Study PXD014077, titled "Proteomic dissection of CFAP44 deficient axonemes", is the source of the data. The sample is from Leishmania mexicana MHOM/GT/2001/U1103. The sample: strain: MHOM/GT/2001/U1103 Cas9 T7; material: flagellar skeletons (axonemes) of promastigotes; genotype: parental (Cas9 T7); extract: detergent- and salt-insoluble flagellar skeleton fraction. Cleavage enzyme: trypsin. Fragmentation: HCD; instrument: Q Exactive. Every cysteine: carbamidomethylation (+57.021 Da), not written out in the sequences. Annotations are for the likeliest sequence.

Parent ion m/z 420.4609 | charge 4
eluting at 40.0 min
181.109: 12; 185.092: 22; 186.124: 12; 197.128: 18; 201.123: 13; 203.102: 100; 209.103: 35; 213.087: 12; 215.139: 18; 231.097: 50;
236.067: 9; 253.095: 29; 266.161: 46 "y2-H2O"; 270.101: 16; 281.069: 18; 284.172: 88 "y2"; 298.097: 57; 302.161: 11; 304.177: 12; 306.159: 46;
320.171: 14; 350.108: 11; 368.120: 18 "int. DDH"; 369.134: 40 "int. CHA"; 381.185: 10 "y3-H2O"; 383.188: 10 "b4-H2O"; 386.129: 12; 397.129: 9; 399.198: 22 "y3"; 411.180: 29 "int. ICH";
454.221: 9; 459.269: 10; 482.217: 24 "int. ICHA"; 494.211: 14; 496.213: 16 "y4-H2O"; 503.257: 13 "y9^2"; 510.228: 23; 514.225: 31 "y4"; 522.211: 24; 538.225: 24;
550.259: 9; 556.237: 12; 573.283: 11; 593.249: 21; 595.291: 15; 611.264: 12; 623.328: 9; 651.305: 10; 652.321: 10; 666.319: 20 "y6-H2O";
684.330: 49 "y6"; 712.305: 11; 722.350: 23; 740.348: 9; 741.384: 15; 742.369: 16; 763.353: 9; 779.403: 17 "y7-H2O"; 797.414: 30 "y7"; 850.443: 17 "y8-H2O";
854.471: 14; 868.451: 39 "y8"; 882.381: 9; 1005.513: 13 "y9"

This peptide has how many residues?
15 residues.

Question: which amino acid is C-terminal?
Lysine, symbol K.

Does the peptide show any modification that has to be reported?
No, none.

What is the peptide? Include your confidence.
* AVTEICHALGIDDHK [confident]

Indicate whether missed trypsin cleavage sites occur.
No missed cleavages.

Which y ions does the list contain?
y2, y3, y4, y6, y7, y8 and y9.

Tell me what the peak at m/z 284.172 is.
The ion at m/z 284.172 is y2, corresponding to the last 2 residues (HK), charge 1+.

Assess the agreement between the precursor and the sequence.
From the calculated m/z, 420.4609, an error of 0.0 ppm follows.